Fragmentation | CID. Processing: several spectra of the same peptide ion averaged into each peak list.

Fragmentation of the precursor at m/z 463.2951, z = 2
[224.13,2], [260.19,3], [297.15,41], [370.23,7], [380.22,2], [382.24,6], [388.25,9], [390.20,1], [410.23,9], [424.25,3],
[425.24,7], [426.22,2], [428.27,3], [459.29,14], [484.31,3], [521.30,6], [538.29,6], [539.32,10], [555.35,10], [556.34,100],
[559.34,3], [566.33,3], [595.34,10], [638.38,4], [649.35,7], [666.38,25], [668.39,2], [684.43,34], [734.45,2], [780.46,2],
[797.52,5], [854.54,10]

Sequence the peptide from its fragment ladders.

The precursor has m/z 463.2951 and charge 2+, which gives a neutral mass of 924.576 Da.

y series read C-terminus first; origin at water plus a proton (19.018):
y2 260.19: +241.17 = a gap that could be K + L/I
y3 388.25: +128.06 = Q
y4 459.29: +71.04 = A
y5 556.34: +97.05 = P
y6 684.43: +128.09 = K
y7 797.52: +113.09 = L/I
y8 854.54: +57.02 = G
Subtract the last y ion from the whole peptide (MH+): 71.04 = A

Series: b; read from: N-terminus; start: a proton (1.007):
b? 370.23: +369.22 = residues not identified by this step
b? 666.38: +296.15 = residues not identified by this step
End of the b ladder to MH+ - H2O: 241.19 = a gap that could be K + L/I

These steps get as far as AGLKPAQ<gap 241.17>, leaving the gaps open. I and L are not distinguished.

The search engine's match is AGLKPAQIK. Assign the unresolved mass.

IK weighs 241.179, for the gap of 241.17.
Total: 924.576 Da calculated, 924.576 Da from the precursor.

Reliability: high
Explained peaks: 224.13: b3-H2O | 260.19: y2 | 297.15: internal PAQ | 370.23: b4 | 388.25: y3 | 410.23: internal PAQI | 425.24: internal KPAQ | 459.29: y4 | 521.30: b6-NH3 | 539.32: y5-NH3 | 556.34: y5 | 649.35: b7-NH3 | 666.38: b7 | 684.43: y6 | 797.52: y7 | 854.54: y8